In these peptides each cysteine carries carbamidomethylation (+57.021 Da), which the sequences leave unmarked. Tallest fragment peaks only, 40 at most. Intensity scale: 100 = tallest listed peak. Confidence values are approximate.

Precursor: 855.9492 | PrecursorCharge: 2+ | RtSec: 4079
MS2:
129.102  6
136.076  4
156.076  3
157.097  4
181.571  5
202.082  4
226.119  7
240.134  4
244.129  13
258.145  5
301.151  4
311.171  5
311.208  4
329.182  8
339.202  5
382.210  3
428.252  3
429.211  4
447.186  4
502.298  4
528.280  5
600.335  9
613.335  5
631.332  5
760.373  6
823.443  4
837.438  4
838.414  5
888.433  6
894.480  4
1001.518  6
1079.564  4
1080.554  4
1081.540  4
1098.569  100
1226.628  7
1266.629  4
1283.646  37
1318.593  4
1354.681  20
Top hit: VGSLAGQPLQERAQAW - firm, 99%
Modifications: none
Molecular formula: C75H119N23O23
Precursor mass error: -0.6 ppm
Protein's organism: Homo sapiens
Precursor neutral mass: 1709.884 Da
Specificity: one end was not made by the enzyme
Fragment annotation: a2 129.10 | b2 157.10 | b3-H2O 226.12 | GSL-H2O internal 240.13 | b3 244.13 | GSL internal 258.15 | GSLA internal 329.18 | b4-H2O 339.20 | b5 428.25 | b7 613.34 | y5 631.33 | y6 760.37 | y7 888.43 | y8 1001.52 | y9-NH3 1081.54 | y9 1098.57 | y10 1226.63 | y11-NH3 1266.63 | y11 1283.65 | y12 1354.68

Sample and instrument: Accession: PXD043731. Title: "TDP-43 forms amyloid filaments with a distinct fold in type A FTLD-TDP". Sample: Homo sapiens. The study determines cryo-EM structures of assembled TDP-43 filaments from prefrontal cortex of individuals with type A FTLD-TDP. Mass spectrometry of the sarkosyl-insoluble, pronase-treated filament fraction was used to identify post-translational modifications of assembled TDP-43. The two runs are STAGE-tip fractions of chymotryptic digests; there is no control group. Proteins were cut into peptides with chymotrypsin. Instrument: Orbitrap Eclipse (fragmentation by HCD).